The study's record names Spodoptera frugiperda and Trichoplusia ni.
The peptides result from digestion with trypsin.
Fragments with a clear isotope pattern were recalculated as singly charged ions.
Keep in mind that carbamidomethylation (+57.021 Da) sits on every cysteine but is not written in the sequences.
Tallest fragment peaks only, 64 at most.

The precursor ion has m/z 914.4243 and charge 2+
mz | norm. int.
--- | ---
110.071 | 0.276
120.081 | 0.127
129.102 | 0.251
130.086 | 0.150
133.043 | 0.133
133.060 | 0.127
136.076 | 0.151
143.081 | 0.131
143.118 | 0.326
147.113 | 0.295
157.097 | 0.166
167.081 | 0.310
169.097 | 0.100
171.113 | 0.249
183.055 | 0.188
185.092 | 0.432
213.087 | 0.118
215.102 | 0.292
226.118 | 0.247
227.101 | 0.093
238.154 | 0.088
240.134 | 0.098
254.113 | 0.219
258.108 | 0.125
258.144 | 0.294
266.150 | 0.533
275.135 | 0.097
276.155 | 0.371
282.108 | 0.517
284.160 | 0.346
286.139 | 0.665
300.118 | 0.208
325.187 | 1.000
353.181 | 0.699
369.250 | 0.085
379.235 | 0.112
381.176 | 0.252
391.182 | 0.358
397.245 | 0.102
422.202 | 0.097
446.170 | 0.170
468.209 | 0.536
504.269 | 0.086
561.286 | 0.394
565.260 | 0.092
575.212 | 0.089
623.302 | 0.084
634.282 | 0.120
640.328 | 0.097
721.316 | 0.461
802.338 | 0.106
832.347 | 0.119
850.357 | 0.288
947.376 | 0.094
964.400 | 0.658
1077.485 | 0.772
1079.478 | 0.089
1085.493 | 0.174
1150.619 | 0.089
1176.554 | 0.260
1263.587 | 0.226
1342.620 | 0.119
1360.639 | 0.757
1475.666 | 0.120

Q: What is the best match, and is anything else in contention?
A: [Gln->pyro-Glu]-QAAVDPSVLNECGLDEK
Certainty: 0.99

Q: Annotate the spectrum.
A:
a4	325.187
y9	1077.485
y12	1360.639
b4	353.181
int AVD	286.139
y8	964.400
b5	468.209
int PSV-H2O	266.150
int DPS-H2O	282.108
y6	721.316
int PS	185.092
y5	561.286
y2	276.155
y3	391.182
int PSV	284.160
int AV-CO	143.118
int PS-H2O	167.081
y1	147.113
y2-H2O	258.144
int VD	215.102
y7	850.357
y10	1176.554
y1-H2O	129.102
int AV	171.113
a3	226.118
y11	1263.587
b3	254.113
int DPS	300.118
int CGLD	446.170
int PS-CO	157.097
y1-NH3	130.086
Imm-C(cam)	133.043
int AA	143.081
b7-H2O	634.282
y13	1475.666
y12-H2O	1342.620
y7-H2O	832.347
int DP	213.087
int PSVL	397.245
int PSVLNE	640.328
y8-NH3	947.376
b6	565.260
y4	504.269

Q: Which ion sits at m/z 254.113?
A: The ion at m/z 254.113 is b3, corresponding to the first 3 residues (QAA), charge 1+.

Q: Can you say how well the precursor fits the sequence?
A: The mass error is -0.9 ppm, as the calculated m/z is 914.4251.